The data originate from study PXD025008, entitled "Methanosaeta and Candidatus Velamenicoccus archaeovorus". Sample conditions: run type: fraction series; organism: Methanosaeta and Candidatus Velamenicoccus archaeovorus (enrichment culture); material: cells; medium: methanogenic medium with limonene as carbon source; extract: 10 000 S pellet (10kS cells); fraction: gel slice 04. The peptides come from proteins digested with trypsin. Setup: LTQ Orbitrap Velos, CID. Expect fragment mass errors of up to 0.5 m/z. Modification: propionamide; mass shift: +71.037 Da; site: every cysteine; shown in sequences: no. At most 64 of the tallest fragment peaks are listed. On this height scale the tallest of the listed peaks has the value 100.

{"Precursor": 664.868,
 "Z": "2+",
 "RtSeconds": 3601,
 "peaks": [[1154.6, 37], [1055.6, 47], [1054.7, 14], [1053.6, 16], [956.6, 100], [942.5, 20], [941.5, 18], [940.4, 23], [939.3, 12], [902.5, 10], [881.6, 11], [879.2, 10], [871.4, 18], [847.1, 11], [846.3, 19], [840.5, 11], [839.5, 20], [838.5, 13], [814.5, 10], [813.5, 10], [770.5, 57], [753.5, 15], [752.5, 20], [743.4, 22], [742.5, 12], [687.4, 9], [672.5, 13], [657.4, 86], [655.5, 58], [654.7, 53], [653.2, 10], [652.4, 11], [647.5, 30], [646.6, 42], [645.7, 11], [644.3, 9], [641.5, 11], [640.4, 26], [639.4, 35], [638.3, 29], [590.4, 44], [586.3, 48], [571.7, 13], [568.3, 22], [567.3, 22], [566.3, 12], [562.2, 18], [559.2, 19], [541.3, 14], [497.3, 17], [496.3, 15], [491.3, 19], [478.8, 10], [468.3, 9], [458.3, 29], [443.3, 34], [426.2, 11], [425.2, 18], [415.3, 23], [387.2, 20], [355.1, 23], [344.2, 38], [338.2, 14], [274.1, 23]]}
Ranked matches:
1. GESVWLAQALVR - 99%
Mods: none; Calculated mass: 1327.7248 Da; Cleavages seen: 7 of 11; Measured neutral mass: 1327.721 Da; Order not fixed by the main ion series: G1-V4, L10-V11
Peak identities: y3 = 387.2; y4 = 458.3; y5 = 586.3; y6 = 657.4; y7 = 770.5; y8 = 956.6; y8++ = 478.8; b5 = 559.2; b6 = 672.5; b7 = 743.4; b8 = 871.4; b9 = 942.5; b11 = 1154.6; b5-H2O = 541.3; a6 = 644.3; b3 or y2 = 274.1; y9 or b10 = 1055.6; p-H2O++ = 655.5